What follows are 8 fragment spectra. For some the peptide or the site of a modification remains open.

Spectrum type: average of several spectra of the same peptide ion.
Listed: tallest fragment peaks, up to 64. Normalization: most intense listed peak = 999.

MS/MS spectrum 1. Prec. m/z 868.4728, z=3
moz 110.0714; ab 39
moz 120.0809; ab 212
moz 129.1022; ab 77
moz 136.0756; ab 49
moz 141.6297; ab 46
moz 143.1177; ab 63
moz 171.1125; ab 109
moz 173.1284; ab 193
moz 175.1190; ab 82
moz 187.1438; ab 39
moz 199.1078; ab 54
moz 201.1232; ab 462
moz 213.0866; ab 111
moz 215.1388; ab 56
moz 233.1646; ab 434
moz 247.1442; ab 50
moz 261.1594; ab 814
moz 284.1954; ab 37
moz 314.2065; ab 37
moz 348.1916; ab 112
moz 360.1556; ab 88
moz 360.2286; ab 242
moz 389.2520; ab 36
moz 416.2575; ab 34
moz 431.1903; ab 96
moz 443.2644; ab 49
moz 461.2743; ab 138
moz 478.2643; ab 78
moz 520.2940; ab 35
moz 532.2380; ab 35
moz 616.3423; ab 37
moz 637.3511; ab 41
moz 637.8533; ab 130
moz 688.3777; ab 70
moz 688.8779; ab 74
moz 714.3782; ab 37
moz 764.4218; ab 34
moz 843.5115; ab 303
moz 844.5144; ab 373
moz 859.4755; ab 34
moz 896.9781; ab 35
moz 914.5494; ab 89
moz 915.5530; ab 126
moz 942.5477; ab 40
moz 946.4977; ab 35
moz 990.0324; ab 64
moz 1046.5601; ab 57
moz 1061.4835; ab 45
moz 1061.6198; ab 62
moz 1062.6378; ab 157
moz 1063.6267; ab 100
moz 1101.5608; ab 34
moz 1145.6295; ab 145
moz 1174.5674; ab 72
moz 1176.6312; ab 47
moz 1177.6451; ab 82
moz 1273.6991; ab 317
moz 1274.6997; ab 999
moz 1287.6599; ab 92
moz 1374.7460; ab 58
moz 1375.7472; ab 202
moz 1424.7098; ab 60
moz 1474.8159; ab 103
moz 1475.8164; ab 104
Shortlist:
- SLLPTLS(+27.99)AIAALHLLSENDAEQLR: firm
Molecular formula: C114H191N31O38 | Backbone bonds with an ion: 11 of 23
Marked peaks: 201.1232 -> b2 | 173.1284 -> a2 | 1287.6599 -> y11 | 175.1190 -> y1 | 1174.5674 -> y10 | 1424.7098 -> y12 | 1046.5601 -> y19++ | 1061.4835 -> y9 | 110.0714 -> imm H | 314.2065 -> b3 | 616.3423 -> y5 | 896.9781 -> y16++ | 416.2575 -> y3

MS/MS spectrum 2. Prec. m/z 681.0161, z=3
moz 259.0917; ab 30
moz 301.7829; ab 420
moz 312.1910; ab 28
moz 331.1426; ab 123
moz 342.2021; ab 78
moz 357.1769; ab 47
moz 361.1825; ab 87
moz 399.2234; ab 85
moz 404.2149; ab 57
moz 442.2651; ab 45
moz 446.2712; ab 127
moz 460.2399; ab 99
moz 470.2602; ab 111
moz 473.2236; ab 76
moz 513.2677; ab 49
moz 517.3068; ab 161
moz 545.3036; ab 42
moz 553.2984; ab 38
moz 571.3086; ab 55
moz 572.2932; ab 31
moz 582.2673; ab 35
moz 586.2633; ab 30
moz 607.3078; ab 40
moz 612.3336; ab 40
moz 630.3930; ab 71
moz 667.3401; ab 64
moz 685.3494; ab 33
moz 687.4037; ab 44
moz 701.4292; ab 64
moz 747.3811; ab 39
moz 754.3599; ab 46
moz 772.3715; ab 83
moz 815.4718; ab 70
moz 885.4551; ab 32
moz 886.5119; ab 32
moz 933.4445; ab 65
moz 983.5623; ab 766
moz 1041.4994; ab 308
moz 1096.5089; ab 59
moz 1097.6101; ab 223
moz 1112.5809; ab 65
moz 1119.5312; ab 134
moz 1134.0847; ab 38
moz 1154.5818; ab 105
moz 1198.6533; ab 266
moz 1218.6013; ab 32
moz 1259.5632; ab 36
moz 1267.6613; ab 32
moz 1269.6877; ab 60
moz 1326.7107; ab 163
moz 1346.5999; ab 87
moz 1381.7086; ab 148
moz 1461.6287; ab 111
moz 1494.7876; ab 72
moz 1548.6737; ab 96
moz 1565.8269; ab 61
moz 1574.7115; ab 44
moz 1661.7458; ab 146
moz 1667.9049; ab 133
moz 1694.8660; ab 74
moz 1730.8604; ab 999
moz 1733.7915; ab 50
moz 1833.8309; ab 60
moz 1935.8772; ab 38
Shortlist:
- H(+79.97)RDLLGATNPANALAGTLR: firm
Molecular formula: C83H142N29O29P | Backbone bonds with an ion: 12 of 18
Marked peaks: 983.5623 -> y10 | 1198.6533 -> y12 | 1097.6101 -> y11 | 1326.7107 -> y14 | 517.3068 -> y5 | 1667.9049 -> y17 | 446.2712 -> y4 | 399.2234 -> int DLLG | 342.2021 -> int DLL | 630.3930 -> y6 | 815.4718 -> y8 | 701.4292 -> y7 | 1269.6877 -> y13 | 886.5119 -> y9

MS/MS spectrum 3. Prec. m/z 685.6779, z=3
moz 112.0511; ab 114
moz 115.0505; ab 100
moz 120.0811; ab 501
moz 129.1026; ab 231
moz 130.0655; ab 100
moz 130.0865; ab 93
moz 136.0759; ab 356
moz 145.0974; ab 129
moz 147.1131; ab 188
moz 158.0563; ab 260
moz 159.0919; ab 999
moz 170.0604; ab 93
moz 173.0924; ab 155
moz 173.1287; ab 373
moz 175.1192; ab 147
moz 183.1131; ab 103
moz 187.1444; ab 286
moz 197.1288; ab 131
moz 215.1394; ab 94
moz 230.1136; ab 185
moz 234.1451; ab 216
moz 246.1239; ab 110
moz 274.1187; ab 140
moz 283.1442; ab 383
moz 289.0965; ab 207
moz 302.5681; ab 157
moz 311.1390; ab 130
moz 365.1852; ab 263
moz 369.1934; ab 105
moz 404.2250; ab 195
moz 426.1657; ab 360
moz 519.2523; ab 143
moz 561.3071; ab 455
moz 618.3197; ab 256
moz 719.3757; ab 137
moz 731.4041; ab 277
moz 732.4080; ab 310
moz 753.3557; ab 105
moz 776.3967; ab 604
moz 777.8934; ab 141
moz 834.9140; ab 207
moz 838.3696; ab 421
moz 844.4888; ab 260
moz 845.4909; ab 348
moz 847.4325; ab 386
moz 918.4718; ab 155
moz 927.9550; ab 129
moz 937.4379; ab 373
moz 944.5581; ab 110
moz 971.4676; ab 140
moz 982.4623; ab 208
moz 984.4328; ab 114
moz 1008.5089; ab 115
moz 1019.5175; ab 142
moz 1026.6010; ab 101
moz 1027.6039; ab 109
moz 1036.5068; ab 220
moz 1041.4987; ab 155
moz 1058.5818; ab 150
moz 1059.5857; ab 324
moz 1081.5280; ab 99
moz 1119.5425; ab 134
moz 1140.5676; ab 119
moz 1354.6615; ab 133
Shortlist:
- LSWNTVDVVTAAGGTPVMSK with a sodium ion in place of a proton (+21.982 Da); the site is not settled: firm
Marked peaks: 159.0919 -> imm W | 776.3967 -> y8 | 561.3071 -> y5 | 838.3696 -> b7 | 847.4325 -> y9 | 937.4379 -> b8 | 173.1287 -> a2 | 365.1852 -> y3 | 129.1026 -> y1-H2O | 1036.5068 -> b9 | 234.1451 -> y2 | 834.9140 -> y17++ | 147.1131 -> y1 | 173.0924 -> int TA | 918.4718 -> y10 | 1019.5175 -> y11 | 777.8934 -> y16++ | 971.4676 -> y19++ | 274.1187 -> int SW | 719.3757 -> y7 | 1119.5425 -> b10-H2O | 1354.6615 -> y14 | 197.1288 -> int PV | 145.0974 -> int TA-CO | 927.9550 -> y18++ | 1008.5089 -> a9 | 246.1239 -> int SW-CO | 369.1934 -> b3-H2O | 183.1131 -> b2-H2O | 115.0505 -> int GG | 130.0865 -> y1-NH3

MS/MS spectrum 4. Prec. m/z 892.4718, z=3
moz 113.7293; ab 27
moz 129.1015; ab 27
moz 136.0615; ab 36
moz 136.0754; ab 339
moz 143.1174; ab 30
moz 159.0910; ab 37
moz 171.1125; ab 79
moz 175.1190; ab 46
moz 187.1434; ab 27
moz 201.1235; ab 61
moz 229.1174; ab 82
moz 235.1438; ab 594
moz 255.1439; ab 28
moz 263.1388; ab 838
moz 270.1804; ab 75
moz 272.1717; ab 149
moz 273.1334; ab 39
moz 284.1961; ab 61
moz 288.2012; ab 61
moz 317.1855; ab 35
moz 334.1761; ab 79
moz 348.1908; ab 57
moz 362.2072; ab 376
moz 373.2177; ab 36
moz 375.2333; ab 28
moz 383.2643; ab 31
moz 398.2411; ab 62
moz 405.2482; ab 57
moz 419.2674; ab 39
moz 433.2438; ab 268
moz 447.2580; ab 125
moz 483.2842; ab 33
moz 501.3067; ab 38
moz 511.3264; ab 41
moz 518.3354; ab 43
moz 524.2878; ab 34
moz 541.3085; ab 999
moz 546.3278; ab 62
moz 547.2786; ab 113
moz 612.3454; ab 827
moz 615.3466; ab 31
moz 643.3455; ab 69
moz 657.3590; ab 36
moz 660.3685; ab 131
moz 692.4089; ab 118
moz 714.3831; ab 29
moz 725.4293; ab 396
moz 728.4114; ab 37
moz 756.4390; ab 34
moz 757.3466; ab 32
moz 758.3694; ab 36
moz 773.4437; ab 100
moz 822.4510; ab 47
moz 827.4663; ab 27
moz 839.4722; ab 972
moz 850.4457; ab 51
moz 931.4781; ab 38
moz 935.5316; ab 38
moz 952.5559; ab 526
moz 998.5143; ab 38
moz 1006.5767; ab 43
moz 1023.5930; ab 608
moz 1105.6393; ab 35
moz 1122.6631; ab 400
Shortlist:
- AREALM(+15.99)GVM(+15.99)GDKYVVALNLAPATPR: good
Molecular formula: C116H195N33O35S2 | Backbone bonds with an ion: 10 of 24
Marked peaks: 541.3085 -> b5 | 839.4722 -> y8 | 263.1388 -> int YV | 612.3454 -> y6 | 1023.5930 -> y10 | 235.1438 -> int YV-CO | 952.5559 -> y9 | 1122.6631 -> y11 | 725.4293 -> y7 | 362.2072 -> int YVV | 136.0754 -> imm Y | 433.2438 -> int YVVA | 272.1717 -> y2 | 171.1125 -> int VA | 270.1804 -> int VVA | 398.2411 -> int VALN | 284.1961 -> int VAL | 822.4510 -> y8-NH3 | 175.1190 -> y1 | 935.5316 -> y9-NH3 | 373.2177 -> y3 | 1105.6393 -> y11-NH3 | 383.2643 -> int VVAL | 143.1174 -> int VA-CO | 255.1439 -> y2-NH3

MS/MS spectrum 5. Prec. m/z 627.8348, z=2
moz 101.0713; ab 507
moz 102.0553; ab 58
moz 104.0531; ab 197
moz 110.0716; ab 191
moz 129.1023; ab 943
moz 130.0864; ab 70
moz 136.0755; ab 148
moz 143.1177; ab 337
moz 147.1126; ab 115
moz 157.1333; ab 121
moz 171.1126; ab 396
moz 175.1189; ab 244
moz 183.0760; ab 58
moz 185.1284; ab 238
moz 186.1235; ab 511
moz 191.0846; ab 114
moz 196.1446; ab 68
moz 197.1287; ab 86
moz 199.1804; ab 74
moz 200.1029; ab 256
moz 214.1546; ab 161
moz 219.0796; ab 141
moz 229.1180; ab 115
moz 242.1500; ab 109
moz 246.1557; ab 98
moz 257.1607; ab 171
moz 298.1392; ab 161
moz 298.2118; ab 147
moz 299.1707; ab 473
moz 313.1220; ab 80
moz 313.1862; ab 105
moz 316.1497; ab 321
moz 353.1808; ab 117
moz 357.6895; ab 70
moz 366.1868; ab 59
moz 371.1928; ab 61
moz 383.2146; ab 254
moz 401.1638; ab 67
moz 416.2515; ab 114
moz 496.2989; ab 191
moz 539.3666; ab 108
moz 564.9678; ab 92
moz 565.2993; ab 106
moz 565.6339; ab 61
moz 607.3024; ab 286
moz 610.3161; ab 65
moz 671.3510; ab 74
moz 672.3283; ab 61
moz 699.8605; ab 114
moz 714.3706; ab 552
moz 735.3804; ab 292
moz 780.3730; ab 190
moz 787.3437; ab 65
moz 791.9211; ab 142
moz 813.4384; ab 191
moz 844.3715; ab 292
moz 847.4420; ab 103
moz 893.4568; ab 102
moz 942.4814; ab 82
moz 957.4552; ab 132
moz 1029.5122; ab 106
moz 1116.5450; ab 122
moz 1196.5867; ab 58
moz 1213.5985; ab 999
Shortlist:
- LAIIGN(+0.98)GM(+15.99)VGHR: good
Molecular formula: C53H91N17O16S | Backbone bonds with an ion: 6 of 11
Marked peaks: 844.3715 -> y8 | 175.1189 -> y1 | 185.1284 -> b2 | 104.0531 -> imm M | 110.0716 -> imm H | 780.3730 -> y8-CH4SO | 298.2118 -> b3 | 957.4552 -> y9 | 157.1333 -> a2 | 893.4568 -> y9-CH4SO | 787.3437 -> y7 | 672.3283 -> y6

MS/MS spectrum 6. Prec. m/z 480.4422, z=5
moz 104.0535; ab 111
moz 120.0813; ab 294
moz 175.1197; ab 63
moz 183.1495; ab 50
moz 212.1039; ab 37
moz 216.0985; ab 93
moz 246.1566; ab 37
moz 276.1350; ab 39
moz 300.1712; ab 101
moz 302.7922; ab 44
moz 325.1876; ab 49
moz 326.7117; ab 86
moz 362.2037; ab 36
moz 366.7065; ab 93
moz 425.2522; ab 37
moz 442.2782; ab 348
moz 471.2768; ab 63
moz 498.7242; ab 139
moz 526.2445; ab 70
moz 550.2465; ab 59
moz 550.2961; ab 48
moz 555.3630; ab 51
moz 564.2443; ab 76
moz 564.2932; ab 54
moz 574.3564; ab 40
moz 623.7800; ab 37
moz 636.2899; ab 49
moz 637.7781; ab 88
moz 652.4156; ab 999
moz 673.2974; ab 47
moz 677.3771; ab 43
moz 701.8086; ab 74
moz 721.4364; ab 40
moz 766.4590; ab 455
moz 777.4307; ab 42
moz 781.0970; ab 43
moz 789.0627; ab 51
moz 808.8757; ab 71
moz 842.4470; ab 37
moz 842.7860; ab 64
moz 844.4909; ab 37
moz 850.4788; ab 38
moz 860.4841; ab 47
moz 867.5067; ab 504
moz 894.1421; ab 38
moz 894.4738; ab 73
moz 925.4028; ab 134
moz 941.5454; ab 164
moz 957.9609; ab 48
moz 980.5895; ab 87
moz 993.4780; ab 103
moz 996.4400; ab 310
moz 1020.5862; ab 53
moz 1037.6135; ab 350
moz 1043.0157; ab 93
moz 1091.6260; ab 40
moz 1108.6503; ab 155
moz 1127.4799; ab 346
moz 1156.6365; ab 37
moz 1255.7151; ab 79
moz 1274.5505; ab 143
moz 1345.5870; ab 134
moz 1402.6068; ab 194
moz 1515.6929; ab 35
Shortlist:
- ASSIEHDGQAM(+15.99)FAGLTNPLPVAR: firm
Molecular formula: C103H164N30O34S | Backbone bonds with an ion: 13 of 22
Marked peaks: 652.4156 -> y6 | 867.5067 -> y8 | 766.4590 -> y7 | 1037.6135 -> y10 | 442.2782 -> y4 | 996.4400 -> b10 | 120.0813 -> imm F | 1108.6503 -> y11 | 498.7242 -> b10++ | 925.4028 -> b9 | 104.0535 -> imm M | 216.0985 -> int TN | 980.5895 -> y9 | 326.7117 -> y6++ | 1255.7151 -> y12 | 175.1197 -> y1 | 1020.5862 -> y10-NH3 | 555.3630 -> y5 | 325.1876 -> int NPL | 1091.6260 -> y11-NH3 | 276.1350 -> int FAG | 850.4788 -> y8-NH3 | 246.1566 -> y2 | 425.2522 -> y4-NH3 | 212.1039 -> int NP

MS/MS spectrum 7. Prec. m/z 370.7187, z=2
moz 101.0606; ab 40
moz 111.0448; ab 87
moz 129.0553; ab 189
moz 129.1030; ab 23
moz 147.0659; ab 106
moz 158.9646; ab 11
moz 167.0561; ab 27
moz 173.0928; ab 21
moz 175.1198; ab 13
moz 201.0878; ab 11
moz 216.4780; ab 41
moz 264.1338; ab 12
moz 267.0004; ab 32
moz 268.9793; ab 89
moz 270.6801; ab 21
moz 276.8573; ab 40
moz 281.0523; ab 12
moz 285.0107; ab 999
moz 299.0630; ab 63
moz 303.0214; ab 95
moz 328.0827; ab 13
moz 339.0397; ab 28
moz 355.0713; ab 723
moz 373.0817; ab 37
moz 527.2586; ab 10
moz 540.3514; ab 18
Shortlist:
- AEPAKPK: tentative
Marked peaks: 129.1030 -> y1-H2O | 173.0928 -> a2 | 270.6801 -> y5++ | 540.3514 -> y5 | 201.0878 -> b2

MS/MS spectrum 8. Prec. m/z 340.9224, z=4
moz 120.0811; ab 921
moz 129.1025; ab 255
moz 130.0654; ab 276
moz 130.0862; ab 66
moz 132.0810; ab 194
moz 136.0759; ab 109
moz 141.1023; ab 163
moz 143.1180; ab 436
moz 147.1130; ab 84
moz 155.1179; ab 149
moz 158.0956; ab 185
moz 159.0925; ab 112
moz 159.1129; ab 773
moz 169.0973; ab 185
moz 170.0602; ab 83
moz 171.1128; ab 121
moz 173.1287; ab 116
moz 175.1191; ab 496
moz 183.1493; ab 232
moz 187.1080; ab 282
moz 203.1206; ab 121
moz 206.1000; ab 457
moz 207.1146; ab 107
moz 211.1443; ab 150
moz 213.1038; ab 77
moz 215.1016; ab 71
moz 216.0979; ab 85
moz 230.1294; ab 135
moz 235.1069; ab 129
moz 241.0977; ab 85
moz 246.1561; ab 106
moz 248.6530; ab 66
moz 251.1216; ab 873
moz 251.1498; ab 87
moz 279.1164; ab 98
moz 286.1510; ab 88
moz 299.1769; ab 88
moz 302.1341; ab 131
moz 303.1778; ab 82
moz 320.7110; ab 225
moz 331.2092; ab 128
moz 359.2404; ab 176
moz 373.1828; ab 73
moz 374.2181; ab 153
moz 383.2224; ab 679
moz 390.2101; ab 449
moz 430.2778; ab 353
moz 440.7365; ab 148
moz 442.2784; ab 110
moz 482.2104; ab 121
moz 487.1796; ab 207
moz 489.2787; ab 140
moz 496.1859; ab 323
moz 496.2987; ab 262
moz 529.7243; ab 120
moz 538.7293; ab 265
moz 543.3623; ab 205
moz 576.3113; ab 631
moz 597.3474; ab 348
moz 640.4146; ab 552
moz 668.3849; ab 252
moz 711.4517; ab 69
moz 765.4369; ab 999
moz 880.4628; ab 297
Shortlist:
- M(+15.99)FSVDPATHLAR: firm
Molecular formula: C59H93N17O18S | Backbone bonds with an ion: 8 of 11
Marked peaks: 765.4369 -> y7 | 120.0811 -> imm F | 383.2224 -> y7++ | 175.1191 -> y1 | 597.3474 -> y5 | 880.4628 -> y8 | 496.2987 -> y4 | 668.3849 -> y6 | 359.2404 -> y3 | 374.2181 -> y7-H2O++ | 440.7365 -> y8++ | 302.1341 -> int SVD | 246.1561 -> y2 | 299.1769 -> y5++ | 248.6530 -> y4++

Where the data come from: The sample was sourced from Escherichia coli. Fragmentation was carried out by HCD.